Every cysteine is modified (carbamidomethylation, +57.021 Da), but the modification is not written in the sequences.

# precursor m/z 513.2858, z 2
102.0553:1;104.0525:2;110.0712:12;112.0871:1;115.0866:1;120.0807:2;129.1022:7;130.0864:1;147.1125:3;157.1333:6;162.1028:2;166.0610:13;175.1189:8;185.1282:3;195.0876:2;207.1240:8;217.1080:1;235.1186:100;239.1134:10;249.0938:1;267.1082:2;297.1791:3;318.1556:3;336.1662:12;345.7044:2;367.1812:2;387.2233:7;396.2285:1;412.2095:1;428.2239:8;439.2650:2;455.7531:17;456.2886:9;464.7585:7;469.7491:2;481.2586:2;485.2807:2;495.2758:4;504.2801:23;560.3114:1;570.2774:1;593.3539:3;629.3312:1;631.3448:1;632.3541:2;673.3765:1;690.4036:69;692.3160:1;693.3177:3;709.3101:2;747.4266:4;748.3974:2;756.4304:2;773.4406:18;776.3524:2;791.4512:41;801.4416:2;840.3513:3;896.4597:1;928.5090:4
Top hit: PHTPHPLAR
Est. probability: 99%
Modified residues: none; Calculated mass: 1024.5566 Da; Explained intensity: 81%; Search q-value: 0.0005; Measured neutral mass: 1024.557 Da; Specificity: one end was not made by the enzyme
Peak labels: 110.07 is imm. H, 112.09 is imm. R-NH3, 157.13 is int. LA-CO, 175.12 is y1, 185.13 is int. LA, 207.12 is a2, 217.11 is b2-H2O, 235.12 is b2, 239.11 is int. HT, 297.18 is y5++, 318.16 is b3-H2O, 336.17 is b3, 345.70 is y6++, 387.22 is y7-H2O++, 396.23 is y7++, 439.27 is y4-NH3, 455.75 is y8-H2O++, 456.29 is y4, 464.76 is y8++, 504.28 is parent-H2O++, 570.28 is b5, 593.35 is y5, 673.38 is y6-NH3, 690.40 is y6, 773.44 is y7-H2O, 791.45 is y7, 928.51 is y8

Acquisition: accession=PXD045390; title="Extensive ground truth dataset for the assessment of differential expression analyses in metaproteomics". Enzyme: trypsin. Which instrument and fragmentation? Orbitrap Exploris 480 and HCD.